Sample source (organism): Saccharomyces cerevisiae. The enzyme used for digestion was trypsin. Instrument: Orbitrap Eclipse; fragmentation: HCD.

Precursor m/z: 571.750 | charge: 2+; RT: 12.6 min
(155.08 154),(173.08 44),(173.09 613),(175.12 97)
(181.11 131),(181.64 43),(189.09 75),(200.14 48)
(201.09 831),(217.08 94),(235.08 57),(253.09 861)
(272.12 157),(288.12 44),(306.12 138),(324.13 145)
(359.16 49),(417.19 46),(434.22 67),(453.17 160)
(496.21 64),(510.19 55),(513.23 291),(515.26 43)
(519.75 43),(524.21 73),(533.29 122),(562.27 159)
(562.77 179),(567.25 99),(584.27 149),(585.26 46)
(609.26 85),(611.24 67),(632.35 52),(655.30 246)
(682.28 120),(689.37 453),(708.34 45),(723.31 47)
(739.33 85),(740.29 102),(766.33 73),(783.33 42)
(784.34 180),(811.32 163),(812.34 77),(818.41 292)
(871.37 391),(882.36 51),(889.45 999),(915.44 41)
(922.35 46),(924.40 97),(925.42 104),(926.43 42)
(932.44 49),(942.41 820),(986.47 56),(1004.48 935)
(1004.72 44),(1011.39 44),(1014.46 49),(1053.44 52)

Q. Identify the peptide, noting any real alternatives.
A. AEASEAAHDEL (firm, 99%)

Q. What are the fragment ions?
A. a2 at 173.09, b2 at 201.09, b3 at 272.12, int EAS at 288.12, int AHD at 324.13, b4 at 359.16, int AHDE at 453.17, y4 at 513.23, y5 at 584.27, y6 at 655.30, y7-H2O at 766.33, y7 at 784.34, y8 at 871.37, b9 at 882.36, y9-H2O at 924.40, y9 at 942.41, b10 at 1011.39, y10-H2O at 1053.44

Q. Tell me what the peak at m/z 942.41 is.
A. Peak m/z 942.41 -> y9: the last 9 residues (ASEAAHDEL), charge 1+.

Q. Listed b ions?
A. b2, b3, b4, b9 and b10.

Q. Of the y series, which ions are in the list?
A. y4, y5, y6, y7, y8 and y9.

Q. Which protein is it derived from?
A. Peptidyl-prolyl cis-trans isomerase D (CPR5, P35176), residues 215 to 225.